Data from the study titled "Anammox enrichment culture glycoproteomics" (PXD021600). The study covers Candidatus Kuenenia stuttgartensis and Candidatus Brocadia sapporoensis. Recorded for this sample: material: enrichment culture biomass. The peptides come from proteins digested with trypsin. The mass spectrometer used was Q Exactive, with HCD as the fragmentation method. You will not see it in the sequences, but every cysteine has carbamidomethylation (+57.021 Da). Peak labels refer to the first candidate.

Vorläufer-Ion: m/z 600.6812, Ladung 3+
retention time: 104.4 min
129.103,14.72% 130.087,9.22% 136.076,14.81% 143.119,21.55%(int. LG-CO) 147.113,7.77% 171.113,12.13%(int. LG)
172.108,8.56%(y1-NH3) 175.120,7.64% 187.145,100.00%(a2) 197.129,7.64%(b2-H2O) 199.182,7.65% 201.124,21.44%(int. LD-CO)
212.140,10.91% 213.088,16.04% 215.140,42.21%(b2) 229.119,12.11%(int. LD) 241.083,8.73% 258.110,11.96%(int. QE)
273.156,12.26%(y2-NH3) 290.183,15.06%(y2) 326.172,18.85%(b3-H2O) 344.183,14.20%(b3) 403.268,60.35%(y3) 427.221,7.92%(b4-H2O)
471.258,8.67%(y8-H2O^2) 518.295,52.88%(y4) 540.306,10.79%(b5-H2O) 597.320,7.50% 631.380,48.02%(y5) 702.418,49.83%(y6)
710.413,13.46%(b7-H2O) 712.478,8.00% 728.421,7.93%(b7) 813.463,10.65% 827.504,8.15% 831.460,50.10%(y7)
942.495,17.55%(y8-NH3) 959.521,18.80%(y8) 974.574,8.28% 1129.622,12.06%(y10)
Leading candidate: TLETLLGLQEALDLTR[Methyl] - 85%; else other - 15%
Mods: methylation on R16; Calculated mass: 1799.0040 Da; Precursor mass error: +9.8 ppm; Share of listed intensity explained: 82%; Cleavages seen: 11 of 15; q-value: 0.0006; Taxon: Kuenenia stuttgartiensis; Neutral mass: 1799.022 Da